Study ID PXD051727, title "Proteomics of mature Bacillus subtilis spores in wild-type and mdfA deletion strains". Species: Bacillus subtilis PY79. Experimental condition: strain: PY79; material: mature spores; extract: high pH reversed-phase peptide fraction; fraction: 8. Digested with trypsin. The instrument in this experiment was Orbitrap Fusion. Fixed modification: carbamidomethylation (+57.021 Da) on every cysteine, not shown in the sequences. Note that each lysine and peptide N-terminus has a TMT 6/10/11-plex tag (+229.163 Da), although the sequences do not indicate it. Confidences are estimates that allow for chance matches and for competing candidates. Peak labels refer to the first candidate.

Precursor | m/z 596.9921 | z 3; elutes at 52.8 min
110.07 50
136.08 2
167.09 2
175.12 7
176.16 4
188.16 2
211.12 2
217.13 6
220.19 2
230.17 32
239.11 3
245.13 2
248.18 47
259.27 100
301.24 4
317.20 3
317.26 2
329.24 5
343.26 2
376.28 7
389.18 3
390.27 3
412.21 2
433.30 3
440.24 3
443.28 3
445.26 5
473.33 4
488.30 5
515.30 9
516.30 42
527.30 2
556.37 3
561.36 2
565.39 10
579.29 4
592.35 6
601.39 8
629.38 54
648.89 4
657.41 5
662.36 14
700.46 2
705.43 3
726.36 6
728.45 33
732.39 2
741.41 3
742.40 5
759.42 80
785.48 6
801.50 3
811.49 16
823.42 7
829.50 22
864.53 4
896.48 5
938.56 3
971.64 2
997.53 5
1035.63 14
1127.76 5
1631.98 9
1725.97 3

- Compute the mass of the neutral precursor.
  1787.954 Da, where the mass equals 3 times (m/z − 1.00728).

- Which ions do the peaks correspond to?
  110.07	H immonium
175.12	y1
230.17	intact tag
317.20	b1
389.18	int PFGS
412.21	y7++
445.26	b3
488.30	a4
515.30	y5-CH4SO
516.30	b4
579.29	y5
601.39	a5
629.38	b5
662.36	y6-CH4SO
700.46	a6
726.36	y6
728.45	b6
759.42	y7-CH4SO
801.50	a7
811.49	b7-H2O
823.42	y7
829.50	b7
896.48	y8-CH4SO
997.53	y9-CH4SO

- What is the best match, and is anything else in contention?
  SAGALVTHPFGSIM[+15.9949]R
Reliability: almost certain

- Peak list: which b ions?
  b1, b3, b4, b5, b6 and b7.

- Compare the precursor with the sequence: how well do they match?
  Calculated m/z 596.9925 implies an error of -0.6 ppm.